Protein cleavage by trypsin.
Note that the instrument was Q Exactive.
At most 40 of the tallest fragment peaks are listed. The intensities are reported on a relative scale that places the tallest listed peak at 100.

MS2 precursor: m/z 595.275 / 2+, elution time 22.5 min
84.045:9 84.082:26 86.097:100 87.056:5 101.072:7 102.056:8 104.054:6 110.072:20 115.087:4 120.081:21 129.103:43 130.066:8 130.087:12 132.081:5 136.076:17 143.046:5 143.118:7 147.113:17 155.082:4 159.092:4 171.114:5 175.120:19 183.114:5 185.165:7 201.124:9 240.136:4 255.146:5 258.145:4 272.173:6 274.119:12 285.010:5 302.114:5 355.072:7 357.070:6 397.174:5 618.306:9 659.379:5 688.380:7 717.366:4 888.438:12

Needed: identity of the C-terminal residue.
Arginine, symbol R.

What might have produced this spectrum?
  DWGNVMTNPR [0.99]

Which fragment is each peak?
175.12 is y1 | 272.17 is y2 | 618.31 is y5 | 888.44 is y8 | 302.11 is b2 | 255.15 is y2-NH3 | 274.12 is a2 | 87.06 is Imm-N | 104.05 is Imm-M | 159.09 is Imm-W

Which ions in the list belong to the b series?
b2.

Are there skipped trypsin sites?
The peptide contains none.

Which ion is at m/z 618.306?
The signal at m/z 618.306 is annotated y5: the last 5 residues (MTNPR), charge 1+.